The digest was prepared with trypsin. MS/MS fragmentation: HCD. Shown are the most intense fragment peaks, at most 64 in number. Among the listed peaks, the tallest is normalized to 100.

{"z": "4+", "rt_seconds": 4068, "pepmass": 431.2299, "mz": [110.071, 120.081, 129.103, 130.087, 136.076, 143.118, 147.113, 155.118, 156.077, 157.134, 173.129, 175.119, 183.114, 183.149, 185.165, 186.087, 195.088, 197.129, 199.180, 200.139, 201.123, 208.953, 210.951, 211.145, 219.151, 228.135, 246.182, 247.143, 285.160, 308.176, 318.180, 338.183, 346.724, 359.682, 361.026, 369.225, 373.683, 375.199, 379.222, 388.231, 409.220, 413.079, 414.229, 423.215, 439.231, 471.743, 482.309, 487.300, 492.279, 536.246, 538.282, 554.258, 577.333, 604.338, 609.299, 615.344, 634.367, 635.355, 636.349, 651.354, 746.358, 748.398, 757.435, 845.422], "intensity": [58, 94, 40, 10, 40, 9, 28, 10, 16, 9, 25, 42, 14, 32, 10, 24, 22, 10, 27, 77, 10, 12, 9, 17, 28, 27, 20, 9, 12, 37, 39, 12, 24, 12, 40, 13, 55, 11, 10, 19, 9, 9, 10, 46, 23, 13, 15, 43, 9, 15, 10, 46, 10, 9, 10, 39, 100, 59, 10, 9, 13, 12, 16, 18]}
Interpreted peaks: 175.119 -> y1 +R, 338.183 -> y2 +Y, 439.231 -> y3 +T, 554.258 -> y4 +D, 195.088 -> b2 +GH, 409.220 -> b4 +IT, 609.299 -> b6 +EA, 746.358 -> b7 +H, 373.683 -> b7^2+, 845.422 -> b8 +V, 423.215 -> b8^2+, 471.743 -> b9^2+ +P, 536.246 -> y4-H2O, 110.071 -> imm. H, 136.076 -> imm. Y
Top hit: GHITEAHVPIIDTYR
Posterior probability: 99%
Modified residues: none
Elemental formula: C77H120N22O23
Calculated mass: 1720.8897 Da
Error: +0.5 ppm
Bond coverage: 10 of 14
Observed mass: 1720.890 Da